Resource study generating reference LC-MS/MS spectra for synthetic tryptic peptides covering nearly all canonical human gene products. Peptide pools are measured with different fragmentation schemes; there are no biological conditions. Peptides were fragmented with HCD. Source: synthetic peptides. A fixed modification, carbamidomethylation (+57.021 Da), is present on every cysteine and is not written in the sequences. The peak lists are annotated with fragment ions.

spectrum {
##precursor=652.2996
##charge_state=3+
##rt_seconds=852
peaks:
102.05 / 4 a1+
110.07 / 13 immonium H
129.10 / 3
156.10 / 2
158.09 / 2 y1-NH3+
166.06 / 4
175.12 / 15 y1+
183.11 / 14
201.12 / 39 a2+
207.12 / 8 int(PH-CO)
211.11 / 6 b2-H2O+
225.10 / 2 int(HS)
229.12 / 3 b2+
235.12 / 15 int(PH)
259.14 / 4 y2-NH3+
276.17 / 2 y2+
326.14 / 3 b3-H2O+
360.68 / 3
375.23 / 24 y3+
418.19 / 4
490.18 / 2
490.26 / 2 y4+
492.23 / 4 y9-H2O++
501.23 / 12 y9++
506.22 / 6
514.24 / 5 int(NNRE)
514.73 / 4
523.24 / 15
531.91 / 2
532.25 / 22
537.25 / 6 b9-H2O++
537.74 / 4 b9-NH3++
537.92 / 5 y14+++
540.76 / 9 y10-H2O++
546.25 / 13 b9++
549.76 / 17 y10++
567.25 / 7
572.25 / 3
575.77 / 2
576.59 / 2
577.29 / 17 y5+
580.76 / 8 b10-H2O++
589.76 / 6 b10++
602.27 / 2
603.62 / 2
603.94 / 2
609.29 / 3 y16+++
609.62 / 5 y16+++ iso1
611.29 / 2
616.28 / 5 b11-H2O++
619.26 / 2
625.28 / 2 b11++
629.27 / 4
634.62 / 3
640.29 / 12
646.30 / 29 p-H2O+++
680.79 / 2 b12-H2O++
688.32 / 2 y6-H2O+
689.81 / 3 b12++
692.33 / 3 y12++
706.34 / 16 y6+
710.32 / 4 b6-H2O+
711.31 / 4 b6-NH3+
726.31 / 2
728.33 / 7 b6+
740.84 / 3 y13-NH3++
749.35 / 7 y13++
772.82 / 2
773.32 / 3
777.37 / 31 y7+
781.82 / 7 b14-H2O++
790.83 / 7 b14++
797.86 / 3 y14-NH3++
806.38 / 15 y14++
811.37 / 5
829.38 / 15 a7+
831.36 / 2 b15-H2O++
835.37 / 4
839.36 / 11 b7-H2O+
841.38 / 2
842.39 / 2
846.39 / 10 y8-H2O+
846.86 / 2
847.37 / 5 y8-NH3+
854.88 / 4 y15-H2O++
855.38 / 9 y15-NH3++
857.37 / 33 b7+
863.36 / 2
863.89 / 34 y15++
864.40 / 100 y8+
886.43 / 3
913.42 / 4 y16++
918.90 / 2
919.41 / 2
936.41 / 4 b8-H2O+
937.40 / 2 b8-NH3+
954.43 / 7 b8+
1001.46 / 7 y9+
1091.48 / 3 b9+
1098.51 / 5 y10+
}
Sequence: EVDNNREPHSAESDVTR
Reliability: confident, 99%
Monoisotopic mass: 1953.8777 Da | Precursor error: -0.4 ppm | Observed mass: 1953.877 Da